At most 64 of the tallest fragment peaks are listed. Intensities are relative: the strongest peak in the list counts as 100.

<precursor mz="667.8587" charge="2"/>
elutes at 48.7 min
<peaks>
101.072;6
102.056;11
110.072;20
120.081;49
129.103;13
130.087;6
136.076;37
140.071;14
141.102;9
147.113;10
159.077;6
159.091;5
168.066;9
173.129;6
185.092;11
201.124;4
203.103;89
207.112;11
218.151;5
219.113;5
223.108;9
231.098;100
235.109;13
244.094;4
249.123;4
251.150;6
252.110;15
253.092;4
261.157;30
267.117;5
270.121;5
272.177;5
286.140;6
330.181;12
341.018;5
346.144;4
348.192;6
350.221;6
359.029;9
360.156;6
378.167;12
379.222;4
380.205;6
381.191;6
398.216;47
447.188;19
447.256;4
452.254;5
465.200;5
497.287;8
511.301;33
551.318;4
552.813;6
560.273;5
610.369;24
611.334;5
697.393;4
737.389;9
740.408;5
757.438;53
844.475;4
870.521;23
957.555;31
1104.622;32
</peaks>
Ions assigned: 102.056 (Imm-E), 110.072 (Imm-H), 120.081 (Imm-F), 129.103 (y1-H2O), 130.087 (y1-NH3), 147.113 (y1), 173.129 (internal-SI-CO), 201.124 (internal-SI), 203.103 (a2), 207.112 (internal-FS-CO), 231.098 (b2), 235.109 (internal-FS), 251.150 (internal-LH), 252.110 (internal-HN), 261.157 (y2), 330.181 (internal-FSI-H2O), 348.192 (internal-FSI), 350.221 (internal-VLH), 360.156 (b3-H2O), 378.167 (b3), 379.222 (y6++), 380.205 (y3-H2O), 381.191 (y3-NH3), 398.216 (y3), 447.188 (b4-H2O), 465.200 (b4), 497.287 (internal-FVLH), 511.301 (y4), 552.813 (y9++), 560.273 (b5-H2O), 610.369 (y5), 740.408 (y6-NH3), 757.438 (y6), 870.521 (y7), 957.555 (y8), 1104.622 (y9)
Match: TEFSIFVLHNK, 99%
Modified residues: none | Calculated mass: 1333.7030 Da | Error: -0.1 ppm | Cleavages seen: 9 of 10 | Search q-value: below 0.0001 | Protein match: Uncharacterized protein (FUG_LOCUS114612, A0A2H3FQQ5) | Taxon: Gibberella zeae | Observed mass: 1333.703 Da | Order taken from the database: T1-E2

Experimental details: Origin (species): Fusarium graminearum. Proteins were cut into peptides with trypsin. For these measurements the instrument was Q Exactive.